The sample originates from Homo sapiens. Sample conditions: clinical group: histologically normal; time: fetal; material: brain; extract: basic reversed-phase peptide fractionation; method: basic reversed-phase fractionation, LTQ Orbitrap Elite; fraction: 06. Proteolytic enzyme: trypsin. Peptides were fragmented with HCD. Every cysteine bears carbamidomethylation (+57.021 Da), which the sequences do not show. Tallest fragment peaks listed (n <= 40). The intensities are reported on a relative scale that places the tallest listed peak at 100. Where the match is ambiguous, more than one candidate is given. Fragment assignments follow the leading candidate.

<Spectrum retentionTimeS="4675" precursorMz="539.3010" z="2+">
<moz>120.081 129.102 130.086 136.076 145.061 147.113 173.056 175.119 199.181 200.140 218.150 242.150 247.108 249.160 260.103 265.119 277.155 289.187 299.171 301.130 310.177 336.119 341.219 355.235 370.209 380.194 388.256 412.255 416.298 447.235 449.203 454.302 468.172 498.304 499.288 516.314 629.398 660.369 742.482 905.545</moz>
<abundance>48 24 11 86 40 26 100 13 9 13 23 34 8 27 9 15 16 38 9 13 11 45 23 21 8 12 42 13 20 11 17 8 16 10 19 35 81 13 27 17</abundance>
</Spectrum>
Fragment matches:
147.113,y1 +K
218.150,y2 +A
289.187,y3 +A
388.256,y4 +V
516.314,y5 +Q
629.398,y6 +I
742.482,y7 +I
905.545,y8 +Y
173.056,b1 +(+43.01)-E
336.119,b2 +Y
449.203,b3 +I
129.102,y1-H2O
130.086,y1-NH3
200.140,y2-H2O
499.288,y5-NH3
145.061,a1
242.150,int IQ
249.160,int YI-CO
277.155,int YI
299.171,int QVA
341.219,int IQV
355.235,int IIQ
370.209,int QVAA
412.255,int IQVA
454.302,int IIQV
136.076,imm(Y)
Suggested sequence: (+43.01)-EYIIQVAAK - 99%
Mods: carbamylation on the N-terminus | From protein: Ciliary neurotrophic factor receptor subunit alpha (CNTFR, P26992) | Location: 275-283 | Taxon: Homo sapiens | Neutral mass: 1076.587 Da | Order not fixed by the main ion series: none